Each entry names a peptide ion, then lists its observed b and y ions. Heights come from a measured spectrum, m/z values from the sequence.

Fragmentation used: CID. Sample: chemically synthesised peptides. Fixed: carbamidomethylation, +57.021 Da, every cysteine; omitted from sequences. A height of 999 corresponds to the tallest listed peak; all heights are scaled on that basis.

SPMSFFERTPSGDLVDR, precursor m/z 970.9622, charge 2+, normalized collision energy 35
316.133 20 b3
389.214 10 y3
403.165 40 b4
480.243 10 y9^2
502.298 549 y4
542.250 50 b9^2
550.233 10 b5
558.294 10 y10^2
622.815 20 y11^2
634.292 60 b11^2
674.347 40 y6
696.349 60 y12^2
697.301 70 b6
720.317 80 b13^2
761.379 10 y7
776.859 180 b14^2
813.400 270 y14^2
826.344 70 b7
858.432 340 y8
878.920 210 y15^2
927.446 490 y16^2
959.479 120 y9
982.445 50 b8
1083.493 80 b9
1115.580 100 y10
1267.578 120 b11
1324.599 70 b12
1391.691 40 y12
1439.626 999 b13
1552.710 30 b14
1651.778 80 b15
1766.805 649 b16

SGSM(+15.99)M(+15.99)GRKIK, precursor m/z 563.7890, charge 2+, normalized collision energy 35
260.197 480 y2
370.147 330 b7^2
379.128 150 b4
388.292 719 y3
434.194 30 b8^2
448.246 30 y7^2
490.736 30 b9^2
491.762 20 y8^2
520.273 60 y9^2
526.164 10 b5
544.393 30 y4
739.286 999 b7
748.450 10 y6
867.381 310 b8
980.465 609 b9

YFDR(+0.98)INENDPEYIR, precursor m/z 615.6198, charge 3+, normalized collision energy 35
175.119 20 y1
226.137 40 y3^2
288.203 90 y2
290.658 10 y4^2
292.129 20 b4^2
311.139 90 b2
339.184 709 y5^2
348.671 20 b5^2
396.698 120 y6^2
405.693 40 b6^2
426.166 60 b3
451.266 180 y3
453.719 50 y7^2
470.214 90 b7^2
518.241 140 y8^2
527.235 160 b8^2
575.262 559 y9^2
580.309 340 y4
583.251 999 b4
584.749 500 b9^2
631.804 70 y10^2
633.275 50 b10^2
677.362 779 y5
696.335 320 b5
697.797 170 b11^2
710.347 70 y11^2
767.860 250 y12^2
779.328 70 b12^2
792.389 190 y6
810.378 80 b6
835.870 70 b13^2
841.394 100 y13^2
906.432 70 y7
939.421 40 b7
1035.474 20 y8
1053.464 30 b8
1168.491 180 b9

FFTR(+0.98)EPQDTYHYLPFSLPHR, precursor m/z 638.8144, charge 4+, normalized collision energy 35
205.119 50 y3^2
261.661 30 y4^2
277.142 20 b4^2
295.144 110 b2
305.177 30 y5^2
312.178 40 y2
341.663 20 b5^2
396.192 70 b3
409.231 999 y3
422.896 60 y10^3
427.238 180 y7^2
454.219 10 b7^2
475.214 10 b11^3
483.780 20 y8^2
510.933 130 y12^3
522.315 80 y4
529.569 20 b12^3
549.276 50 y13^3
553.277 90 b4
562.256 40 b9^2
565.311 380 y9^2
567.263 40 b13^3
591.962 40 y14^3
599.614 70 b14^3
609.347 210 y5
624.313 879 y15^3
648.637 20 b15^3
667.327 190 y16^3
677.648 40 b16^3
682.320 70 b5
712.318 30 b11^2
715.372 40 y11^2
719.689 180 y17^3
747.693 330 b18^3
753.371 809 y18^3
756.415 30 y6
765.896 20 y12^2
779.372 20 b6
793.380 20 b19^3
793.849 60 b12^2
802.394 70 y19^3
823.410 90 y13^2
850.391 320 b13^2
853.468 130 y7
887.439 20 y14^2
898.918 40 b14^2
935.965 170 y15^2
966.552 20 y8
972.452 90 b15^2
1000.487 110 y16^2
1015.968 190 b16^2
1022.458 20 b8
1072.510 40 b17^2
1129.615 40 y9
1699.775 20 b13

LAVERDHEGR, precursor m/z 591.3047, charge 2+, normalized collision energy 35
175.119 10 y1
185.128 10 b2
232.140 330 y2
284.197 10 b3
361.183 30 y3
385.189 210 y6^2
413.239 20 b4
449.710 10 y7^2
475.738 30 b8^2
498.242 949 y4
499.244 190 y8^2
504.249 60 b9^2
534.763 30 y9^2
569.341 230 b5
613.269 80 y5
684.367 999 b6
769.370 20 y6
821.426 100 b7
950.469 440 b8
1007.490 70 b9

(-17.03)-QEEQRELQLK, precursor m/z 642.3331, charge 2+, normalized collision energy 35
241.082 50 b2
260.197 190 y2
327.646 10 b5^2
370.124 130 b3
388.255 70 y3
392.167 80 b6^2
448.709 170 b7^2
457.775 440 y7^2
498.183 30 b4
501.340 220 y4
512.738 30 b8^2
522.296 160 y8^2
569.280 40 b9^2
586.817 20 y9^2
630.382 120 y5
654.284 70 b5
783.327 440 b6
786.483 60 y6
896.411 490 b7
914.542 20 y7
1024.469 999 b8
1137.553 679 b9

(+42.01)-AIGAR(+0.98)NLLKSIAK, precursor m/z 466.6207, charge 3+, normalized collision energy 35
147.113 33 y1
218.150 22 y2
227.139 55 b2
273.684 33 y5^2
284.160 22 b3
330.226 33 y6^2
331.234 11 y3
370.208 22 b7^2
386.768 422 y7^2
418.266 155 y4
443.790 11 y8^2
522.332 55 y9^2
534.314 44 b10^2
546.361 144 y5
557.851 122 y10^2
586.362 999 y11^2
590.856 22 b11^2
626.326 311 b6
642.904 311 y12^2
659.445 55 y6
739.410 122 b7
852.494 189 b8

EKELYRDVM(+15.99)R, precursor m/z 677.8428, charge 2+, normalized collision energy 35
258.145 20 b2
322.154 20 y2
387.187 30 b3
421.223 609 y3
428.211 10 y6^2
484.753 350 y7^2
500.271 10 b4
517.269 30 b8^2
536.250 100 y4
549.274 110 y8^2
590.787 30 b9^2
613.322 999 y9^2
663.335 40 b5
692.351 20 y5
819.436 110 b6
855.414 10 y6
934.463 869 b7
968.498 10 y7
1033.531 40 b8
1097.541 10 y8
1180.567 110 b9

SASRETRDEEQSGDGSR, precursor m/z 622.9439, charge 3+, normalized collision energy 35
201.608 10 b4^2
246.108 30 b3
289.630 20 y6^2
319.172 320 y3
353.659 110 y7^2
394.704 20 b7^2
418.181 20 y8^2
434.199 310 y4
452.218 20 b8^2
482.702 70 y9^2
491.221 889 y5
516.739 290 b9^2
531.252 80 b5
540.215 80 y10^2
578.253 999 y6
581.260 629 b10^2
618.266 40 y11^2
632.300 20 b6
645.289 290 b11^2
668.790 490 y12^2
688.805 779 b12^2
706.311 709 y7
717.316 100 b13^2
733.311 629 y13^2
774.830 270 b14^2
803.340 150 b15^2
811.362 140 y14^2
835.354 330 y8
846.856 400 b16^2
854.878 470 y15^2
903.428 50 b8
964.397 40 y9
1032.470 110 b9
1079.424 30 y10
1161.513 90 b10

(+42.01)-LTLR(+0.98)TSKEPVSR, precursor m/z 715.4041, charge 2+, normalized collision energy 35
257.150 120 b2
262.151 30 y2
358.203 30 b6^2
370.234 210 b3
401.725 30 y7^2
452.248 30 y8^2
458.272 569 y4
486.772 10 b8^2
527.319 20 b4
530.791 100 y9^2
535.298 20 b9^2
584.832 30 b10^2
587.315 310 y5
628.366 140 b5
637.857 110 y11^2
802.442 260 y7
843.493 10 b7
903.489 999 y8
972.536 170 b8
1060.575 80 y9
1168.657 50 b10
1255.689 110 b11
1274.706 10 y11

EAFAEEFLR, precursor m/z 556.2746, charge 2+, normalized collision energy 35
175.119 210 y1
201.087 130 b2
288.203 250 y2
348.155 210 b3
382.701 40 y6^2
419.193 90 b4
435.271 609 y3
456.235 539 y7^2
491.753 20 y8^2
564.314 959 y4
677.278 40 b6
693.357 999 y5
764.394 519 y6
824.346 30 b7
911.462 240 y7
937.430 70 b8

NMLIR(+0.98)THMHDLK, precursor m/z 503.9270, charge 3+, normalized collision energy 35
246.091 90 b2
260.197 90 y2
359.175 90 b3
441.219 20 y7^2
472.259 20 b4
519.761 70 y8^2
568.279 10 b9^2
576.303 400 y9^2
625.792 150 b10^2
632.845 999 y10^2
682.334 10 b11^2
698.365 20 y11^2

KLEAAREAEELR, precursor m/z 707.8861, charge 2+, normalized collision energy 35
242.186 20 b2
288.203 599 y2
371.229 20 b3
417.246 200 y3
442.266 20 b4
487.257 10 y8^2
499.767 20 b9^2
513.303 20 b5
522.775 470 y9^2
546.288 30 y4
564.288 60 b10^2
587.297 70 y10^2
617.325 180 y5
620.830 60 b11^2
643.839 80 y11^2
669.404 100 b6
746.368 80 y6
798.447 110 b7
869.484 40 b8
902.469 10 y7
973.506 10 y8
998.527 320 b9
1044.543 30 y9
1127.569 999 b10
1240.653 200 b11